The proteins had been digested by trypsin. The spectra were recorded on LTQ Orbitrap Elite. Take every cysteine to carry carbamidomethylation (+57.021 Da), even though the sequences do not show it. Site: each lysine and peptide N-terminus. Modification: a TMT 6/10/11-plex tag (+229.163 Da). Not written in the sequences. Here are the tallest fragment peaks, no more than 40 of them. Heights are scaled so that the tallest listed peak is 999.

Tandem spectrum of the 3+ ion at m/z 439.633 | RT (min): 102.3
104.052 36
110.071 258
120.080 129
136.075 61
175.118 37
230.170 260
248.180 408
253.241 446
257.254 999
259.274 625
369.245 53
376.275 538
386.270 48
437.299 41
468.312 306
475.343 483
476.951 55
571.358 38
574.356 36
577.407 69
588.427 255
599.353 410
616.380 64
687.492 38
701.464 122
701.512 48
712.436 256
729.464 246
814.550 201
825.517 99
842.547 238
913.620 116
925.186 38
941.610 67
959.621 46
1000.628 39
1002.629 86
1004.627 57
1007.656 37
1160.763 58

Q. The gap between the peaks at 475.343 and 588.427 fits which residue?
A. Measured gap 113.084 versus residue mass 113.084: a match to leucine or isoleucine (L/I).

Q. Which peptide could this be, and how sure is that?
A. RVMLLVK
Conf.: near certain

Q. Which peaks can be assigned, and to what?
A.
104.052 M immonium
230.170 cleaved tag
376.275 y1
386.270 b1
468.312 b2-NH3
475.343 y2
588.427 y3
599.353 b3-NH3
616.380 b3
701.464 a4
701.512 y4
712.436 b4-NH3
729.464 b4
814.550 a5
825.517 b5-NH3
842.547 b5
913.620 a6
941.610 b6

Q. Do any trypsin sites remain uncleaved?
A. 1, on the C-terminal side of R1.

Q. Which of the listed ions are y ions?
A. y1, y2, y3 and y4.

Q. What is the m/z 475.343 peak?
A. The identity of the m/z 475.343 peak is y2: the last 2 residues (VK), charge 1+.